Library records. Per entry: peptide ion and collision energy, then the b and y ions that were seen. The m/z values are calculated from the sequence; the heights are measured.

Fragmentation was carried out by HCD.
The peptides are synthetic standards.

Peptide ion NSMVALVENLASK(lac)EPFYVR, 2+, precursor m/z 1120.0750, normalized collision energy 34
175.119 566 y(1)
202.082 185 b(2)
274.187 98 y(2)
333.123 447 b(3)
432.191 200 b(4)
437.251 99 y(3)
503.228 299 b(5)
616.312 212 b(6)
681.372 999 y(5)
715.371 55 b(13)^2
715.381 55 b(7)
810.414 246 y(6)
1010.531 115 y(7)
1071.550 88 b(10)
1097.563 452 y(8)
1168.600 460 y(9)
1281.684 141 y(10)
1395.727 337 y(11)
1524.769 566 y(12)
1623.838 369 y(13)
1736.922 196 y(14)
1807.959 220 y(15)

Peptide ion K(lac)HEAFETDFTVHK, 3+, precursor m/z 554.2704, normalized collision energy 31
147.113 895 y(1)
269.635 109 b(4)^2
284.172 784 y(2)
316.182 305 y(5)^2
338.182 856 b(2)
373.695 332 y(6)^2
383.240 320 y(3)
424.219 382 y(7)^2
458.214 106 b(7)^2
467.225 471 b(3)
484.288 552 y(4)
488.740 59 y(8)^2
538.262 986 b(4)
597.793 72 y(10)^2
631.356 510 y(5)
639.786 70 b(10)^2
662.314 9 y(11)^2
685.330 999 b(5)
730.844 178 y(12)^2
746.383 513 y(6)
814.373 695 b(6)
847.431 650 y(7)
915.421 50 b(7)
976.473 101 y(8)
1030.448 115 b(8)
1123.542 24 y(9)
1278.564 19 b(10)

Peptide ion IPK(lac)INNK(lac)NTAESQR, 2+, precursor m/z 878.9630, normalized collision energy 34
175.119 774 y(1)
303.178 66 y(2)
390.210 255 y(3)
411.260 873 b(3)
519.252 127 y(4)
524.344 123 b(4)
590.289 156 y(5)
691.337 100 y(6)
752.430 77 b(6)
805.380 514 y(7)
822.421 695 y(13)^2
952.546 73 b(7)
1005.496 221 y(8)
1119.539 354 y(9)
1233.582 999 y(10)
1346.666 757 y(11)
1546.782 303 y(12)

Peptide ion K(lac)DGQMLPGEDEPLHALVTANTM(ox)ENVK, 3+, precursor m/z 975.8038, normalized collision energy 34
147.113 429 y(1)
316.150 999 b(2)
360.224 202 y(3)
373.172 429 b(3)
426.200 203 y(7)^2
501.230 663 b(4)
632.271 242 b(5)
745.355 304 b(6)
902.433 330 b(16)^2
1023.478 339 y(9)
1028.472 193 b(9)
1091.028 900 y(20)^2
1122.546 359 y(10)
1147.570 188 y(21)^2
1235.630 455 y(11)
1306.667 439 y(12)

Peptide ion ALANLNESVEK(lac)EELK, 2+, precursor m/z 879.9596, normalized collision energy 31
147.113 64 y(1)
185.128 38 b(2)
256.166 999 b(3)
260.197 67 y(2)
483.293 39 b(5)
518.282 6 y(4)
597.336 234 b(6)
638.817 13 y(10)^2
752.380 35 y(12)^2
912.479 19 b(9)
946.509 29 y(7)
1041.521 12 b(10)
1162.584 334 y(9)
1276.627 146 y(10)
1503.754 45 y(12)

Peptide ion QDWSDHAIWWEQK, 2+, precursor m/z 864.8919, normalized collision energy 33
147.113 999 y(1)
275.171 259 y(2)
404.214 172 y(3)
549.280 116 y(8)^2
590.293 165 y(4)
776.373 221 y(5)
889.457 325 y(6)
953.411 181 b(8)
960.494 236 y(7)

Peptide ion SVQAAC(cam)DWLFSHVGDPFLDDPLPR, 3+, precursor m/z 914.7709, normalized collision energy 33
175.119 232 y(1)
187.108 200 b(2)
272.172 98 y(2)
299.171 107 y(5)^2
315.166 192 b(3)
386.203 151 b(4)
482.309 999 y(4)
597.336 93 y(5)
782.891 51 y(14)^2
972.515 51 y(8)
1069.568 430 y(9)
1143.536 67 y(19)^2
1179.055 89 y(20)^2
1214.573 55 y(21)^2
1241.616 238 y(11)
1340.684 91 y(12)
1477.743 72 y(13)
1564.775 63 y(14)

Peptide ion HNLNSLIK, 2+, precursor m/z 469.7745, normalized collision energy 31
147.113 912 y(1)
252.109 541 b(2)
260.197 616 y(2)
373.281 57 y(3)
460.313 71 y(4)
479.236 102 b(4)
566.268 288 b(5)
574.356 40 y(5)
679.352 999 b(6)
687.440 156 y(6)
792.436 98 b(7)
801.483 339 y(7)

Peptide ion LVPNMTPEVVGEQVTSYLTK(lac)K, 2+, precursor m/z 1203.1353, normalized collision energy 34
147.113 135 y(1)
213.160 113 b(2)
310.213 100 b(3)
347.229 446 y(2)
448.277 505 y(3)
561.361 253 y(4)
724.424 175 y(5)
811.456 417 y(6)
875.467 124 y(15)^2
912.504 330 y(7)
1011.572 175 y(8)
1268.673 119 y(10)
1325.695 922 y(11)
1424.763 503 y(12)
1523.832 238 y(13)
1749.927 999 y(15)
1850.975 132 y(16)

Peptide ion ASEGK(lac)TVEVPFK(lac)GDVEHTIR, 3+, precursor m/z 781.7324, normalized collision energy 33
159.076 79 b(2)
175.119 231 y(1)
263.658 24 y(4)^2
288.119 31 b(3)
288.203 42 y(2)
345.140 21 b(4)
377.714 23 y(6)^2
389.251 92 y(3)
435.227 23 y(7)^2
463.738 35 y(8)^2
526.310 165 y(4)
545.257 48 b(5)
563.796 118 y(9)^2
609.306 20 b(11)^2
637.330 119 y(10)^2
655.352 114 y(5)
685.857 999 y(11)^2
735.391 178 y(12)^2
745.373 17 b(7)
754.421 207 y(6)
799.912 22 y(13)^2
849.446 16 y(14)^2
869.448 98 y(7)
874.415 31 b(8)
899.970 50 y(15)^2
926.469 768 y(8)
1126.585 341 y(9)
1273.654 226 y(10)
1370.706 916 y(11)
1469.775 56 y(12)
1598.817 55 y(13)

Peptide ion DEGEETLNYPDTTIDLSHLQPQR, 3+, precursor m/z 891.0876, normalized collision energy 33
175.119 294 y(1)
245.077 434 b(2)
302.098 314 b(3)
303.178 33 y(2)
389.720 36 y(6)^2
400.230 831 y(3)
431.141 158 b(4)
433.236 29 y(7)^2
489.778 22 y(8)^2
528.289 275 y(4)
547.291 47 y(9)^2
560.183 75 b(5)
603.833 71 y(10)^2
641.373 269 y(5)
654.357 45 y(11)^2
661.231 61 b(6)
704.881 193 y(12)^2
762.394 92 y(13)^2
774.315 22 b(7)
778.432 329 y(6)
810.921 999 y(14)^2
865.464 477 y(7)
888.358 27 b(8)
892.452 452 y(15)^2
949.474 151 y(16)^2
978.548 356 y(8)
1006.016 79 y(17)^2
1051.422 40 b(9)
1056.540 35 y(18)^2
1093.575 677 y(9)
1121.061 24 y(19)^2
1206.659 307 y(10)
1278.614 38 y(22)^2
1307.707 198 y(11)
1408.754 174 y(12)
1523.781 121 y(13)
1620.834 608 y(14)
1783.897 38 y(15)

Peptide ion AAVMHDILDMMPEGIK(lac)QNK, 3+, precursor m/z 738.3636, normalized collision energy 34
143.081 30 b(2)
147.113 279 y(1)
242.150 155 b(3)
261.156 302 y(2)
389.214 109 y(3)
483.739 75 b(9)^2
493.269 545 y(8)^2
510.249 104 b(5)
589.330 232 y(4)
625.276 241 b(6)
702.414 47 y(5)
759.436 355 y(6)
851.444 103 b(8)
888.479 230 y(7)
966.471 962 b(9)
976.968 72 b(17)^2
985.531 999 y(8)
1097.512 342 b(10)
1228.552 60 b(11)

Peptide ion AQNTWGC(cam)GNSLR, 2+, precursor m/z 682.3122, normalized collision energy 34
175.119 118 y(1)
200.103 364 b(2)
288.203 31 y(2)
314.146 85 b(3)
353.669 5 y(6)^2
375.235 54 y(3)
415.194 65 b(4)
475.219 21 y(8)^2
489.278 35 y(4)
546.299 147 y(5)
601.273 7 b(5)
706.330 171 y(6)
763.352 999 y(7)
949.431 659 y(8)
1050.479 304 y(9)
1164.521 559 y(10)

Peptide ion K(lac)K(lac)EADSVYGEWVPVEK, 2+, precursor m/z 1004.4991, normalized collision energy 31
147.113 107 y(1)
276.155 125 y(2)
375.224 17 y(3)
401.239 300 b(2)
472.277 999 y(4)
530.282 184 b(3)
561.769 8 b(9)^2
571.345 44 y(5)
601.319 86 b(4)
626.291 20 b(10)^2
716.346 64 b(5)
757.424 46 y(6)
803.378 60 b(6)
886.467 28 y(7)
902.447 64 b(7)
904.441 20 y(15)^2
943.488 125 y(8)
1065.510 35 b(8)
1106.552 146 y(9)
1205.620 22 y(10)
1251.574 19 b(10)
1292.652 25 y(11)
1407.679 45 y(12)
1478.716 47 y(13)
1536.722 12 b(12)
1607.759 79 y(14)
1732.843 12 b(14)
1807.875 6 y(15)